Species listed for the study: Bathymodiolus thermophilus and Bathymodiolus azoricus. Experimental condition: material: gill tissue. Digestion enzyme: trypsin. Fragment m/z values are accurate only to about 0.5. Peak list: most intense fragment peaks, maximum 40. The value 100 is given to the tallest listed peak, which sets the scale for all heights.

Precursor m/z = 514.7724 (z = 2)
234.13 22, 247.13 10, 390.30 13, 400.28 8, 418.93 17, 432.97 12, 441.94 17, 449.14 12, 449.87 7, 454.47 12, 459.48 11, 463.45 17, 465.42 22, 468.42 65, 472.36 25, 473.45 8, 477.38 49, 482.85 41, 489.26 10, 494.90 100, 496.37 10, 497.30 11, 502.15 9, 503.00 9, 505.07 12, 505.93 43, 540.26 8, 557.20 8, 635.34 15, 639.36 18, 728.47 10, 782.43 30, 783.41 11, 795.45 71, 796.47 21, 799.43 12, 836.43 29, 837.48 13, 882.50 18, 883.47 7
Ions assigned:
ion	m/z
y3	234.13
y5	390.30
y6	489.26
b5	540.26
b6	639.36
b8	795.45
b9	882.50
b9(2+)	441.94
b10(2+)	477.38
prec-H2O(2+)	505.93
b8 13C	796.47
b9 13C	883.47
Match: TSHITVGVSAG
Reliability: 98%
Modified residues: none
Error: +0.4 ppm
Share of listed intensity explained: 35%
Bonds covered: 5 of 10
Precursor neutral mass: 1027.530 Da
Order not fixed by the main ion series: T1-T5, G7-V8